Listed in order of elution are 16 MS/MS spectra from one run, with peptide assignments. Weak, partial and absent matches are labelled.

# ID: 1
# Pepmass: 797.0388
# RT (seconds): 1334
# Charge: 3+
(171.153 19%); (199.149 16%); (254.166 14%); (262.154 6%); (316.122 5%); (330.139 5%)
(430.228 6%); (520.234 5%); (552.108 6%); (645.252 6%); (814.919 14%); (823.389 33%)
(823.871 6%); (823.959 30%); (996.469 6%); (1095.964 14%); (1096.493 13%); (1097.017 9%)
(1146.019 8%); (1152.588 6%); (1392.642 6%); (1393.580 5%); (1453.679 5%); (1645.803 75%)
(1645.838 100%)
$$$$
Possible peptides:
* VVDDEADPRPQGFKGEEEESR (90%)
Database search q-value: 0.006
Stretches of unproven order: D3-D7, P8-R9, P10-E17, S20-R21
Ion assignments: 171.15 (a2) | 199.15 (b2) | 254.17 (int(PR)) | 262.15 (y2) | 520.23 (y4) | 814.92 (y14-NH3^2) | 823.39 (y14^2) | 1095.96 (y19^2) | 1392.64 (y12) | 1645.80 (y14)

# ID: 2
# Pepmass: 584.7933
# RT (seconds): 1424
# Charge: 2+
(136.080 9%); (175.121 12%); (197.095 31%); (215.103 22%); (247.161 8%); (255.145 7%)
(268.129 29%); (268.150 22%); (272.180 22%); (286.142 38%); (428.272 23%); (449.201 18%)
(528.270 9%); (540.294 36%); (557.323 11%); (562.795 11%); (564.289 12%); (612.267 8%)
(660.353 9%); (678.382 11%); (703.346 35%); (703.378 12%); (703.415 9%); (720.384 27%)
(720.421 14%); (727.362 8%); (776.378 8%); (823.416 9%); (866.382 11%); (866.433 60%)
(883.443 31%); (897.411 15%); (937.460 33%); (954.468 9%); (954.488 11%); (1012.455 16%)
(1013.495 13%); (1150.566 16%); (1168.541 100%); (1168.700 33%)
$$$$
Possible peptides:
* [+42.0106]-ATAYYERPR (99%)
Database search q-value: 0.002
Stretches of unproven order: none
Ion assignments: 175.12 (y1) | 197.10 (b2-H2O) | 215.10 (b2) | 255.15 (y2-NH3) | 268.13 (b3-H2O) | 272.18 (y2) | 286.14 (b3) | 428.27 (y3) | 449.20 (b4) | 528.27 (y8^2) | 540.29 (y4-NH3) | 557.32 (y4) | 612.27 (b5) | 703.35 (y5-NH3) | 720.38 (y5) | 866.43 (y6-NH3) | 883.44 (y6) | 897.41 (b7) | 937.46 (y7-NH3) | 954.49 (y7)

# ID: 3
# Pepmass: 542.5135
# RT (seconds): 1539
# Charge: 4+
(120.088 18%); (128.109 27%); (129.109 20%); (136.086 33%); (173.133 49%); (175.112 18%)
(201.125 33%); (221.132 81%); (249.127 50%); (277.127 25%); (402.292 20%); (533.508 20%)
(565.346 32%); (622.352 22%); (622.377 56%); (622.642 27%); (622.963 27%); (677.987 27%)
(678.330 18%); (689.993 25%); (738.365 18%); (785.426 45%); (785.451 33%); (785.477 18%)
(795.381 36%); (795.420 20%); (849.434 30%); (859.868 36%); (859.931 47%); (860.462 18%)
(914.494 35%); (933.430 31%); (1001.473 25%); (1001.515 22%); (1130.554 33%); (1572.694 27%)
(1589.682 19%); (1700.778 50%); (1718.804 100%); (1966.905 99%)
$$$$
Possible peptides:
* VTTFEDSEKESEYGYVRK (99%)
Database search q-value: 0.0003
Stretches of unproven order: D6-K9, V16-K18
Ion assignments: 173.13 (a2) | 201.13 (b2) | 221.13 (int(TF-CO)) | 249.13 (int(TF)) | 402.29 (y3) | 565.35 (y4) | 622.38 (y5) | 622.64 (y15^3) | 689.99 (y17^3) | 785.43 (y6) | 795.38 (y13^2) | 859.87 (y14^2) | 914.49 (y7) | 933.43 (y15^2) | 1001.52 (y8) | 1130.55 (y9) | 1572.69 (y13-NH3) | 1700.78 (y14-H2O) | 1718.80 (y14) | 1966.91 (y16)

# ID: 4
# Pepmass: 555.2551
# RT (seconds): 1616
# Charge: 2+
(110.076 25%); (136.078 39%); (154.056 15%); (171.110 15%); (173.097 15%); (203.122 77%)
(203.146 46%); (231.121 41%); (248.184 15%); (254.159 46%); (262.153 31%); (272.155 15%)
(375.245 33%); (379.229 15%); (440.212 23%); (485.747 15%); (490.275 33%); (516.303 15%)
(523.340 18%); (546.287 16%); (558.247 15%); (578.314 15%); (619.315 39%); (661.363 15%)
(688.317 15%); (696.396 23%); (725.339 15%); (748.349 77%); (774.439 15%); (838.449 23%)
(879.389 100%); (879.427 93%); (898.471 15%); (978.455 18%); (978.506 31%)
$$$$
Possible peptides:
* MVMEEDLSR (99%)
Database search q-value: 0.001
Stretches of unproven order: S8-R9
Ion assignments: 203.12 (a2) | 231.12 (b2) | 262.15 (y2) | 375.25 (y3) | 440.21 (y7^2) | 490.28 (y4) | 619.32 (y5) | 748.35 (y6) | 879.39 (y7) | 978.46 (y8)

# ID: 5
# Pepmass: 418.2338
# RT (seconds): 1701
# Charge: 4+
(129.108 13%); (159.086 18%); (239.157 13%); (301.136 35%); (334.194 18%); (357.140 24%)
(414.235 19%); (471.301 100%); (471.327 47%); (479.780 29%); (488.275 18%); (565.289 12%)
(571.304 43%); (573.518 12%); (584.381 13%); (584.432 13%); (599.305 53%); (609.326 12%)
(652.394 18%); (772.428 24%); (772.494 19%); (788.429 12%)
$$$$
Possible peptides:
* YHIGQIDASTIPAKR (90%)
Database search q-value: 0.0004
Stretches of unproven order: Y1-H2, G4-Q5, D7-A8, S9-T10, P12-R15
Ion assignments: 301.14 (b2) | 414.24 (b3) | 471.30 (y4) | 479.78 (y9^2) | 571.30 (a5) | 584.38 (y5) | 599.31 (b5) | 772.49 (y7)

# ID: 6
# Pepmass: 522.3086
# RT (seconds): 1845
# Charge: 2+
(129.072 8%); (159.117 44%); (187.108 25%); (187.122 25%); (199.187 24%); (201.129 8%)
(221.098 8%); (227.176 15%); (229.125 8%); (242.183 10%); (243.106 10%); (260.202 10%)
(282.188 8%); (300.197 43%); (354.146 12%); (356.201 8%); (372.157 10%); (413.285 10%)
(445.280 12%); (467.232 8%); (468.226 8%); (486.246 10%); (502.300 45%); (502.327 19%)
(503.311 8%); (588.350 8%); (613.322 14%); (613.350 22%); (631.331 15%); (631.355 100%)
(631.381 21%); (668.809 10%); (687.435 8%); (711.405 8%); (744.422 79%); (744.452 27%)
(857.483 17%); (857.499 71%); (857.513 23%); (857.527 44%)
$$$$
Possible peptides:
* SVLLEGGQLK (90%)
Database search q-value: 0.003
Stretches of unproven order: S1-V2, G7-Q8, L9-K10
Ion assignments: 159.12 (a2) | 187.11 (b2) | 242.18 (y2-H2O) | 243.11 (int(GGQ)) | 260.20 (y2) | 282.19 (b3-H2O) | 300.20 (b3) | 372.16 (int(EGGQ)) | 413.29 (b4) | 445.28 (y4) | 502.30 (y5) | 503.31 (y5 M+1) | 613.32 (y6-H2O) | 631.33 (y6) | 744.42 (y7) | 857.51 (y8)

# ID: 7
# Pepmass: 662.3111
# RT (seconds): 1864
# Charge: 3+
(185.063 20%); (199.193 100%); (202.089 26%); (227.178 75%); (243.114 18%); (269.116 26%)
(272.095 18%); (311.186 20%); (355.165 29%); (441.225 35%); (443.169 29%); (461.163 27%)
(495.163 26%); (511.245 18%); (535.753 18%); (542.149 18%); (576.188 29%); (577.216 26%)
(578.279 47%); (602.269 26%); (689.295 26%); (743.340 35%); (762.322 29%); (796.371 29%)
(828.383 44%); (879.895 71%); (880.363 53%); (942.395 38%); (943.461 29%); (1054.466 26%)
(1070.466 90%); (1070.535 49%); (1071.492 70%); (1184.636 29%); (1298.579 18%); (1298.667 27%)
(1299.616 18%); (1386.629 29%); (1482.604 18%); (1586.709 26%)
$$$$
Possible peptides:
* ILDGSNSDIGANSYHMYK (90%)
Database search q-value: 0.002
Stretches of unproven order: D3-G4, S5-S7, D8-I9, G10-A11, S13-Y14, M16-K18
Ion assignments: 227.18 (b2) | 243.11 (int(GAN)) | 441.23 (y3) | 535.75 (y9^2) | 578.28 (y4) | 828.38 (y6) | 879.90 (y16^2) | 942.40 (y7) | 1070.47 (y9) | 1298.58 (y11) | 1482.60 (y13-NH3) | 1586.71 (y14)

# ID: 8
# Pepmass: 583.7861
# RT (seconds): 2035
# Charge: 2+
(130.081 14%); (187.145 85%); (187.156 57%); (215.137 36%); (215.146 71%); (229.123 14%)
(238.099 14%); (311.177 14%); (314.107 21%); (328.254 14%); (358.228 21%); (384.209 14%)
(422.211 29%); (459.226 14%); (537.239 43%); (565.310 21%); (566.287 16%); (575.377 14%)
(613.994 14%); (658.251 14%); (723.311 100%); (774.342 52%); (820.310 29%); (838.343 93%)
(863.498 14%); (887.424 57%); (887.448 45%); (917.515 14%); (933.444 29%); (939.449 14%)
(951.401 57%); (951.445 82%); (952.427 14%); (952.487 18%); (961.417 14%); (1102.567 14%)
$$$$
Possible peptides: unidentified

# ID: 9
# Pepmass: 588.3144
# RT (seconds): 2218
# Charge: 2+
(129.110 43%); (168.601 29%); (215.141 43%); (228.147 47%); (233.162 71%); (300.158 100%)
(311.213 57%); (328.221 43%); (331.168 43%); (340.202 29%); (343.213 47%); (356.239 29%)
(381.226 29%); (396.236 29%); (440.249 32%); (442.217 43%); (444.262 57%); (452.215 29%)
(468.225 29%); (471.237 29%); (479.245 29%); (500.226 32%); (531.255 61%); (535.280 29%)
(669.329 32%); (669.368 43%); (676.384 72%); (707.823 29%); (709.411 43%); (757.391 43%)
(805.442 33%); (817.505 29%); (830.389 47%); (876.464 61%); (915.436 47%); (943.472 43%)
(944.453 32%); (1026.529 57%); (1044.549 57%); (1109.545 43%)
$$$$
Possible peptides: no confident match

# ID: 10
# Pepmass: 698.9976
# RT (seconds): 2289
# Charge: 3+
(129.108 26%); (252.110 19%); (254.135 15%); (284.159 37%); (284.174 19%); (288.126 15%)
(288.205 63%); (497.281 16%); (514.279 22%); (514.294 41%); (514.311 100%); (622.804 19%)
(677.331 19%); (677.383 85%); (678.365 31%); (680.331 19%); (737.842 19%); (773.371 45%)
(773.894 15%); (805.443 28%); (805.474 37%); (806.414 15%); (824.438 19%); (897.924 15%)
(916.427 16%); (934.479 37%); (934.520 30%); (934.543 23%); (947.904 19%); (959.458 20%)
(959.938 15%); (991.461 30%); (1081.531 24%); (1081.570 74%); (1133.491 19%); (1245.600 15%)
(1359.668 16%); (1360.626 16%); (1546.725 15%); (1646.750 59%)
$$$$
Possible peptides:
* ISTM[+15.9949]TADDYFEKYPELR (99%)
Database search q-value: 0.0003
Stretches of unproven order: T3-M4, P14-E15, L16-R17
Ion assignments: 284.16 (b3-H2O) | 288.21 (y2) | 497.28 (y4-NH3) | 514.29 (y4) | 622.80 (y9^2) | 677.38 (y5) | 680.33 (y10^2) | 737.84 (y11^2) | 773.37 (y12^2) | 805.44 (y6) | 934.48 (y7) | 947.90 (y15^2) | 991.46 (y16^2) | 1081.57 (y8) | 1359.67 (y10) | 1646.75 (y13)

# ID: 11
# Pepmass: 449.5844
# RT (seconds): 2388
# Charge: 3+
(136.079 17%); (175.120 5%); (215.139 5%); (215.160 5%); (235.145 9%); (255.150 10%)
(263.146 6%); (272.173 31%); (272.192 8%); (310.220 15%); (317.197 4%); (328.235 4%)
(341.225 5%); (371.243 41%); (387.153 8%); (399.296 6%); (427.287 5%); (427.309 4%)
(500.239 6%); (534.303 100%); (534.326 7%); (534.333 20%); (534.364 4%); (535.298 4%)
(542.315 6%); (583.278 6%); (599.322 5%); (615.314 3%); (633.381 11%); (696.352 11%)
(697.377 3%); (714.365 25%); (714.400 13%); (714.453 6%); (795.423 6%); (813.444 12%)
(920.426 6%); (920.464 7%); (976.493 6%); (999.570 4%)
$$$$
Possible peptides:
* LTLVDGDVYVPR (99%)
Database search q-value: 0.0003
Stretches of unproven order: L1-T2
Ion assignments: 175.12 (y1) | 215.14 (b2) | 255.15 (y2-NH3) | 272.17 (y2) | 310.22 (b3-H2O) | 317.20 (y5^2) | 328.24 (b3) | 371.24 (y3) | 387.15 (int(VDGD)) | 399.30 (a4) | 427.29 (b4) | 534.30 (y4) | 542.32 (b5) | 599.32 (b6) | 633.38 (y5) | 696.35 (b7-H2O) | 714.37 (b7) | 795.42 (b8-H2O) | 813.44 (b8) | 920.46 (y8) | 976.49 (b9)

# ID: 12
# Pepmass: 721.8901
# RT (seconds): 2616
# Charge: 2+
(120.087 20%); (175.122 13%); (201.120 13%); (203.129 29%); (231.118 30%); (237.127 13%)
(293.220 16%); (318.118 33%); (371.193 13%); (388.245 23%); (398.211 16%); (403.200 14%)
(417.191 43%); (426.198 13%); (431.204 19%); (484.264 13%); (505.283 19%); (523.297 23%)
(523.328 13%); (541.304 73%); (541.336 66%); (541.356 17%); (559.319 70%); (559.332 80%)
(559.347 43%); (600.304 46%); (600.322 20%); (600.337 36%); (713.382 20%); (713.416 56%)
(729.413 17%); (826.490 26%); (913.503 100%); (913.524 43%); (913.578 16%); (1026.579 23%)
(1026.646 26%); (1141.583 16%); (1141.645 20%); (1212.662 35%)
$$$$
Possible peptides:
* VMADISLLPDNVR (99%)
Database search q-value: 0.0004
Stretches of unproven order: V1-M2, P9-D10, N11-V12
Ion assignments: 175.12 (y1) | 203.13 (a2) | 231.12 (b2) | 318.12 (int(MAD)) | 371.19 (y3-NH3) | 388.25 (y3) | 417.19 (b4) | 426.20 (int(PDNV)) | 431.20 (int(MADI)) | 505.28 (y9-NH3^2) | 600.30 (y5) | 713.38 (y6) | 826.49 (y7) | 913.50 (y8) | 1026.58 (y9) | 1141.65 (y10) | 1212.66 (y11)

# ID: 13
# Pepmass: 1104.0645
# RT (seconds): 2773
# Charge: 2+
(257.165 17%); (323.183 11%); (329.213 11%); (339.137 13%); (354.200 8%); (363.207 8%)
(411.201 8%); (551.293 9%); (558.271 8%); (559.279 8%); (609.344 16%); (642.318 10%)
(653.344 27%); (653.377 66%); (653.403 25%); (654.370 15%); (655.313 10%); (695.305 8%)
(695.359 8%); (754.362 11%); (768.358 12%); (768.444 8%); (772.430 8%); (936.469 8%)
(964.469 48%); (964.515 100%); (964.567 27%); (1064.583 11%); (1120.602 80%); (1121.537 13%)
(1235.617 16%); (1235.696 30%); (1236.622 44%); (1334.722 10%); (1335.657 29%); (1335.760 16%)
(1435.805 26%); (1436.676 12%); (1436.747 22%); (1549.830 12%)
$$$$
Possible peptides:
* AGGVESGTLTVDGVPVDTYLTR (90%)
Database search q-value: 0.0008
Stretches of unproven order: A1-G7, T8-L9, G13-V14, P15-V16, T18-R22
Ion assignments: 558.27 (b7) | 653.38 (y5) | 654.37 (y5 M+1) | 754.36 (b9-H2O) | 768.36 (y6) | 964.52 (y8) | 1120.60 (y10) | 1235.62 (y11) | 1334.72 (y12) | 1435.81 (y13)

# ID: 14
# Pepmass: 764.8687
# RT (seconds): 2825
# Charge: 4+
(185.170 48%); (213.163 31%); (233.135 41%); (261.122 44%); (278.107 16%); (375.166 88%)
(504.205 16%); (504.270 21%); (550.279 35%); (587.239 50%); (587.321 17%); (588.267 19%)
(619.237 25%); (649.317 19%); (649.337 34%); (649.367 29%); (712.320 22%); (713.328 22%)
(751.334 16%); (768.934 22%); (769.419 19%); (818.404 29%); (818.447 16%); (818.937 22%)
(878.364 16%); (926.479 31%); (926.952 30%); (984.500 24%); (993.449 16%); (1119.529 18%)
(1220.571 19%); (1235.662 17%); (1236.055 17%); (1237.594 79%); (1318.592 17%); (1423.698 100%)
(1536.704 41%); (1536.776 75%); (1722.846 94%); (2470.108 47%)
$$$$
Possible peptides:
* LVPYNPDYQDESVLWTESRDVGNGFR (90%)
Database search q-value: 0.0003
Stretches of unproven order: L1-V2, P3-N5, P6-D10, T16-E17, S18-D20, G22-R26
Ion assignments: 185.17 (a2) | 213.16 (b2) | 261.12 (int(PY)) | 375.17 (int(PYN)) | 504.21 (int(PDYQ)) | 504.27 (y9^2) | 550.28 (y5) | 587.24 (int(PYNPD)) | 587.32 (b5) | 619.24 (int(PDYQD)) | 649.34 (y6) | 712.32 (y12^2) | 818.40 (y14^2) | 926.48 (y16^2) | 1119.53 (y10-NH3) | 1220.57 (y11-NH3) | 1237.59 (y11) | 1423.70 (y12) | 1536.78 (y13) | 1722.85 (y15) | 2470.11 (y21)

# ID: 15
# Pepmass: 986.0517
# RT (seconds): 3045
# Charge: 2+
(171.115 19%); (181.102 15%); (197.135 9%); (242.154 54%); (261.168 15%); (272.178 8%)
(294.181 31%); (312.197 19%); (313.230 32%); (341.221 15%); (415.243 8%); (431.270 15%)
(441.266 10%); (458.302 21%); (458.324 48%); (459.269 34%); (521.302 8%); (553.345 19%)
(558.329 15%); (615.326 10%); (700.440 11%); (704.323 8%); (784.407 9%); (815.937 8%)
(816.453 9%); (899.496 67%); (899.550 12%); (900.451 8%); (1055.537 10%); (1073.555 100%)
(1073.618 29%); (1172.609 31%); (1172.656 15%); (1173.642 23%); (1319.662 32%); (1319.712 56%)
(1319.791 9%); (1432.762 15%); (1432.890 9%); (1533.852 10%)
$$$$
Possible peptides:
* IGAVPTLFVSSPSAADAVLR (99%)
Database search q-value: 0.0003
Stretches of unproven order: I1-G2, P12-D16, A17-R20
Ion assignments: 171.12 (b2) | 242.15 (b3) | 294.18 (int(PTL-H2O)) | 312.20 (int(PTL)) | 313.23 (a4) | 341.22 (b4) | 441.27 (y4-NH3) | 458.30 (y4) | 521.30 (b6-H2O) | 558.33 (int(PTLFV)) | 784.41 (y8-H2O) | 815.94 (y16^2) | 899.50 (y9) | 1055.54 (y11-H2O) | 1073.56 (y11) | 1172.61 (y12) | 1319.71 (y13) | 1432.76 (y14) | 1533.85 (y15)

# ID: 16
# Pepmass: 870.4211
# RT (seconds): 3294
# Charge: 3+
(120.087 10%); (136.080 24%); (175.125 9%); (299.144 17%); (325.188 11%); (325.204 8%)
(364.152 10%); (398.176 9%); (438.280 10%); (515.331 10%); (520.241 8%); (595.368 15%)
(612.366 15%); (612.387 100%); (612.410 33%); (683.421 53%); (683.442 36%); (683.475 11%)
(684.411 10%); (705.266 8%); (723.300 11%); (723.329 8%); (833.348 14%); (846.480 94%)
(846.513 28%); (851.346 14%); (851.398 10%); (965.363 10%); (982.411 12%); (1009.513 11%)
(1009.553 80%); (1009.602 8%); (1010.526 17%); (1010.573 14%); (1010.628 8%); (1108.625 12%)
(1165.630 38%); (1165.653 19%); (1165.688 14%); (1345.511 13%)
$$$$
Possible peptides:
* QGDTSYAQMFTDVGVYYAPGAVLR (99%)
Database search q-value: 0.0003
Stretches of unproven order: Q1-A7, F10-D12, G20-L23
Ion assignments: 175.13 (y1) | 325.19 (int(PGAV)) | 364.15 (int(FTD)) | 398.18 (int(YYA)) | 515.33 (y5) | 595.37 (y6-NH3) | 612.39 (y6) | 683.42 (y7) | 705.27 (b7-H2O) | 723.30 (b7) | 833.35 (b8-H2O) | 846.48 (y8) | 851.35 (b8) | 965.36 (b9-NH3) | 982.41 (b9) | 1009.55 (y9) | 1108.63 (y10) | 1165.63 (y11) | 1345.51 (b12)

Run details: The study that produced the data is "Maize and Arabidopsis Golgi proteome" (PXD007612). The study covers Arabidopsis thaliana and Zea mays. The study compares the proteomes of ER and Golgi membranes isolated by flotation centrifugation from etiolated maize coleoptiles and young Arabidopsis leaves, focusing on cell wall synthesis enzymes. Maize Golgi membranes were further separated by free-flow electrophoresis into fractions to examine how the proteins are distributed across them. Proteins were proteolysed with trypsin. Instrument used: TripleTOF 5600.